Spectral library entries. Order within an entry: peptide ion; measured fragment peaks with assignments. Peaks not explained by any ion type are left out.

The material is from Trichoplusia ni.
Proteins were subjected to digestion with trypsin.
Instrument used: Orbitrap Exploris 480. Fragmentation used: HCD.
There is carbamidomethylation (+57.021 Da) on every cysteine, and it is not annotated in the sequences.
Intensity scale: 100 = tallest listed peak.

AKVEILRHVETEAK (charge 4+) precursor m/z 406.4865
[129.102,100] = y1-18
[130.086,14] = y1-17
[147.113,17] = y1
[183.113,3] = b2-17
[200.139,8] = b2
[201.123,14] = y2-17
[218.150,25] = y2
[329.181,2] = y3-18
[342.203,2] = int. VEI
[347.193,3] = y3
[366.174,5] = int. HVE
[402.226,3] = p-17(4+)
[442.246,2] = y11(3+)
[448.239,10] = y4
[474.293,9] = b8(2+)
[475.267,8] = y12(3+)
[517.967,3] = y13(3+)
[523.826,2] = b9(2+)
[541.802,6] = y9(2+)
[559.272,3] = y5-18
[577.283,6] = y5
[588.346,6] = b10(2+)
[598.344,8] = y10(2+)
[598.843,8] = y10(2+)+i
[629.864,4] = b11-18(2+)
[638.877,3] = b11(2+)
[653.863,5] = y11-18(2+)
[662.865,23] = y11(2+)
[694.887,2] = b12-17(2+)
[703.393,2] = b12(2+)
[712.403,4] = y12(2+)
[712.905,4] = y12(2+)+i
[810.526,3] = b7
[947.571,2] = b8
Match probability: 0.99

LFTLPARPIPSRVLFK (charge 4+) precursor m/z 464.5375
[120.081,48] = imm. F
[129.102,5] = y1-18
[130.086,5] = y1-17
[147.113,5] = y1
[187.144,44] = int. TL-28
[197.128,1] = int. TL-18
[215.139,6] = int. TL
[221.128,8] = int. FT-28
[231.112,7] = int. FT-18
[233.164,20] = a2
[249.123,5] = int. FT
[261.159,4] = b2
[294.182,1] = y2
[325.199,4] = int. PAR
[344.197,2] = b3-18
[423.762,1] = y7(2+)
[460.953,22] = y12(3+)
[498.648,6] = y13(3+)
[535.335,1] = int. PARPI
[598.365,1] = y10-17(2+)
[642.403,2] = y11(2+)
[642.902,2] = y11(2+)+i
[681.921,5] = y12-18(2+)
[682.415,9] = y12-17(2+)
[690.927,100] = y12(2+)
[724.940,2] = b13(2+)
[725.441,2] = b13(2+)+i
[738.949,2] = y13-17(2+)
[747.470,16] = y13(2+)
[747.971,17] = y13(2+)+i
[789.484,2] = y14-17(2+)
[797.991,11] = y14(2+)
[846.516,4] = y7
[1056.650,5] = y9
Match probability: 0.99

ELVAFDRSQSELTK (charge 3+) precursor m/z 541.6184
[120.081,82] = imm. F
[129.102,66] = y1-18
[130.086,46] = y1-17
[143.118,9] = int. VA-28
[147.113,71] = y1
[171.113,7] = int. VA
[215.139,67] = a2
[225.122,7] = b2-18
[230.149,8] = y2-18
[243.133,24] = b2
[248.160,27] = y2
[324.192,17] = b3-18
[361.244,10] = y3
[474.759,11] = y8(2+)
[532.274,18] = y9(2+)
[597.298,5] = y10-17(2+)
[605.807,59] = y10(2+)
[632.320,10] = y11-18(2+)
[641.325,100] = y11(2+)
[682.352,5] = y12-17(2+)
[690.860,42] = y12(2+)
[831.443,64] = b7
[1133.556,8] = b10
Match probability: 0.99

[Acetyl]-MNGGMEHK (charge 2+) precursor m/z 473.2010
[129.102,30] = y1-18
[130.086,16] = y1-17
[146.063,100] = a1
[147.113,30] = y1
[172.072,20] = int. NG
[174.058,45] = b1
[229.093,8] = int. NGG
[266.161,15] = y2-18
[284.172,47] = y2
[288.102,10] = b2
[329.653,13] = y6(2+)
[345.122,8] = b3
[378.163,9] = y7-17(2+)
[386.674,10] = y7(2+)
[395.205,11] = y3-18
[544.253,9] = y4
[601.279,21] = y5
[640.294,9] = y6-18
[658.298,59] = y6
[755.317,45] = y7-17
[772.341,63] = y7
Match probability: 0.99

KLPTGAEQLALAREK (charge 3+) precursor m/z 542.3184
[129.066,2] = int. GA
[129.102,100] = y1-18
[130.086,2] = y1-17
[147.113,3] = y1
[157.133,2] = int. LA-28
[171.112,6] = int. PT-28
[185.129,1] = int. LA
[199.107,7] = int. PT
[201.087,2] = int. AE
[214.191,2] = a2
[224.175,6] = b2-18
[225.160,2] = b2-17
[230.113,2] = int. TGA
[238.118,2] = int. PTG-18
[240.097,1] = int. EQ-18
[242.186,10] = b2
[256.129,3] = int. PTG
[258.108,2] = int. EQ
[276.157,1] = y2
[284.677,1] = b6(2+)
[308.693,3] = y5(2+)
[327.166,7] = int. PTGA
[329.145,1] = int. AEQ
[344.212,4] = y6(2+)
[349.199,1] = b7(2+)
[359.156,1] = int. TGAE
[400.753,2] = y7(2+)
[413.227,2] = b8(2+)
[432.255,4] = y3
[455.777,2] = y8-18(2+)
[456.208,9] = int. PTGAE
[456.271,1] = y8-17(2+)
[461.925,10] = y13(3+)
[497.309,2] = b5
[499.620,1] = y14(3+)
[503.294,16] = y4
[551.321,1] = b6-17
[564.821,2] = y10(2+)
[568.345,5] = b6
[584.266,11] = int. PTGAEQ
[584.822,1] = y11-17(2+)
[593.333,9] = y11(2+)
[598.366,1] = y5-18
[616.377,28] = y5
[634.853,2] = y12-18(2+)
[635.349,2] = y12-17(2+)
[643.857,12] = y12(2+)
[669.408,1] = y6-18
[670.388,2] = y6-17
[683.377,4] = y13-18(2+)
[683.875,8] = y13-17(2+)
[687.415,45] = y6
[692.383,74] = y13(2+)
[739.925,1] = b14(2+)
[740.412,1] = y14-17(2+)
[748.925,6] = y14(2+)
[797.452,1] = a8
[800.499,18] = y7
[808.425,3] = b8-17
[825.445,15] = b8
[911.531,3] = y8-17
[928.556,11] = y8
[938.531,3] = b9
[1039.587,1] = y9-18
[1040.573,2] = y9-17
[1057.598,7] = y9
[1128.634,2] = y10
[1185.655,10] = y11
[1286.699,6] = y12
Match probability: 0.99